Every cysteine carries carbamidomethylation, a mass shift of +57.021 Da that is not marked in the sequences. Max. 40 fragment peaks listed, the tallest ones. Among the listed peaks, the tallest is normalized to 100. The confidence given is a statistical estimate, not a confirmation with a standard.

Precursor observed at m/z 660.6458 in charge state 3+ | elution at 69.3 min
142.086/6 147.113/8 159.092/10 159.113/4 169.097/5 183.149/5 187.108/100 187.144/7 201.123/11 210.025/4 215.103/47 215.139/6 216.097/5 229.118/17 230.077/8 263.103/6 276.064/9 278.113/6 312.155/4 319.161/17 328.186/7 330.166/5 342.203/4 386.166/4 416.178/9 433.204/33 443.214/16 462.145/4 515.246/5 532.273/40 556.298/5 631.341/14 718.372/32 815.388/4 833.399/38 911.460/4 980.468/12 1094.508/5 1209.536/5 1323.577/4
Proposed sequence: DVIDLTNDNFDSVVNGDK (0.99)
Modified residues: none | Elemental formula: C83H130N22O34 | Calculated monoisotopic mass: 1978.9120 Da | Precursor error: +1.8 ppm | Share of listed intensity explained: 89% | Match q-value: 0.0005 | Source protein: protein disulfide-isomerase (PLOB_00040313, A0ABN8PCJ7) | Organism: Porites lobata | Neutral mass: 1978.916 Da | Peptide ends: one end was not made by the enzyme | Order taken from the database: D1-V2, G16-D17
Labelled peaks: [(147.113, "y1"), (187.108, "a2"), (187.144, "int. LT-CO"), (201.123, "int. ID-CO"), (215.103, "b2"), (215.139, "int. LT"), (216.097, "int. TN"), (229.118, "int. ID"), (230.077, "int. ND"), (263.103, "int. FD"), (312.155, "int. DLT-H2O"), (319.161, "y3"), (328.186, "b3"), (330.166, "int. DLT"), (342.203, "int. IDL"), (386.166, "int. VNGD"), (416.178, "y4-NH3"), (433.204, "y4"), (443.214, "b4"), (515.246, "y5-NH3"), (532.273, "y5"), (556.298, "b5"), (631.341, "y6"), (718.372, "y7"), (815.388, "y8-H2O"), (833.399, "y8"), (980.468, "y9"), (1094.508, "y10"), (1209.536, "y11"), (1323.577, "y12")]

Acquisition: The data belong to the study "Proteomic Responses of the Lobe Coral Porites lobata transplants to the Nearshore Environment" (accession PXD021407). The biological source of the sample is Porites lobata. Sample conditions: material: coral fragment; extract: host S9 post-mitochondrial protein fraction, tryptic digest. Peptides were generated by digestion with trypsin. Measured on Q Exactive (HCD).